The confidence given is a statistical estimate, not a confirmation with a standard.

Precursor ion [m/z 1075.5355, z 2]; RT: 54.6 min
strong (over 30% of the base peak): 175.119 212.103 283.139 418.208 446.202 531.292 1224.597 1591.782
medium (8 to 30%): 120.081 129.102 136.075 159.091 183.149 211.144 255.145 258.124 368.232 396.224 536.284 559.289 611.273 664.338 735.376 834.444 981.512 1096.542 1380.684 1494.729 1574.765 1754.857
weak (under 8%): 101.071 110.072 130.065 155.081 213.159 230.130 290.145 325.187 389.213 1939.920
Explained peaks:
1591.782 → y14+
446.202 → AYPN internal
283.139 → PGGA internal
531.292 → a6+
175.119 → y1+
212.103 → PN internal
1224.597 → y10+
981.512 → y8+
735.376 → y6+
559.289 → b6+
136.075 → Y immonium
396.224 → b5+
1380.684 → y12+
536.284 → y4+
1096.542 → y9+
183.149 → a2+
611.273 → PNGVQD internal
120.081 → F immonium
834.444 → y7+
211.144 → b2+
664.338 → y5+
1574.765 → y14-NH3+
1494.729 → y13+
1754.857 → y15+
1939.920 → y18+
290.145 → y2+
389.213 → y3+
155.081 → PG internal
101.071 → Q immonium
325.187 → b4+
Top candidate: IPGGAYPNGVQDFVAQFVDR (99%)
Mods: none
Elemental formula: C98H144N26O29
Calculated monoisotopic mass: 2149.0593 Da
Explained intensity: 83%
Protein match: C3H1-type domain-containing protein (PCOR1329_LOCUS7388, A0ABN9Q3C9)
Position in protein: 298-317
Measured neutral mass: 2149.056 Da
Stretches of unproven order: I1-P2, G9-V10

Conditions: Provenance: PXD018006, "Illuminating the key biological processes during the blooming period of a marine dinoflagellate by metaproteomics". The sample was taken from Prorocentrum donghaiense. Sample details: material: cells (field phytoplankton); setting: coastal sea, dinoflagellate bloom area; extract: tryptic peptides, high-pH reversed-phase fraction. The digest was prepared with trypsin. Spectra were recorded on Q Exactive HF using HCD fragmentation.